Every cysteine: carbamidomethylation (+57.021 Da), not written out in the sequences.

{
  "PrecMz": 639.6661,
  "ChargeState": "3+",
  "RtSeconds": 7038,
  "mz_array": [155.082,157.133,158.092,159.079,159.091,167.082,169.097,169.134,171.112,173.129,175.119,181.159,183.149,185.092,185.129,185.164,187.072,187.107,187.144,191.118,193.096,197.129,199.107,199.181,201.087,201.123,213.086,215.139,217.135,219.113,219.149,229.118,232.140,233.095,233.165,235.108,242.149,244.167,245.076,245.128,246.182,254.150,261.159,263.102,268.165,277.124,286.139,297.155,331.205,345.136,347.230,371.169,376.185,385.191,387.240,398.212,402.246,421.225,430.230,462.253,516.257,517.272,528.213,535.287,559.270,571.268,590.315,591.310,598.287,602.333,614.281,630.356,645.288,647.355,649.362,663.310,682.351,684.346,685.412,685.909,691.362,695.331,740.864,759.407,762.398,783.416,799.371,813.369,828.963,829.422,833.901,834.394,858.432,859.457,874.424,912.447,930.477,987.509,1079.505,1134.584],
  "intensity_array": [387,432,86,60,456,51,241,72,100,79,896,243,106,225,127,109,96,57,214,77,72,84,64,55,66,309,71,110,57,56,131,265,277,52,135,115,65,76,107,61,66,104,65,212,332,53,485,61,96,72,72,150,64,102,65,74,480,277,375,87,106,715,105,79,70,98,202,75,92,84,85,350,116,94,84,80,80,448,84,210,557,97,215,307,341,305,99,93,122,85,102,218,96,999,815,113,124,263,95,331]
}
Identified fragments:
175.119 → y(1) +R
232.140 → y(2) +G
331.205 → y(3) +V
402.246 → y(4) +A
517.272 → y(5) +D
630.356 → y(6) +I
759.407 → y(7) +E
874.424 → y(8) +D
987.509 → y(9) +I
1134.584 → y(10) +F
571.268 → b(5)
286.139 → b(5)++
684.346 → b(6) +I
783.416 → b(7) +V
930.477 → b(8) +F
158.092 → y(1)-NH3
829.422 → y(15)-NH3++
297.155 → b(3)-NH3
376.185 → int FID
Candidate: KNAPCIVFIDEIDAVGR
Posterior probability: 0.99
Formula: C84H137N23O26S | Mass error: -3.2 ppm | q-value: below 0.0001 | Source protein: ATP-dependent zinc metalloprotease FtsH (ftsH, Q5LNU8) | Position in protein: 246-262 | Organism: Ruegeria pomeroyi | Stretches of unproven order: K1-C5

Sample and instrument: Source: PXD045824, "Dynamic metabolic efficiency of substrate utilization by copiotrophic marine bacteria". The study covers Alteromonas macleodii and Ruegeria pomeroyi DSS-3. Sample details: strain: DSS-3; material: cells; medium: acetate. Protease used: trypsin. Data acquired on Orbitrap Fusion.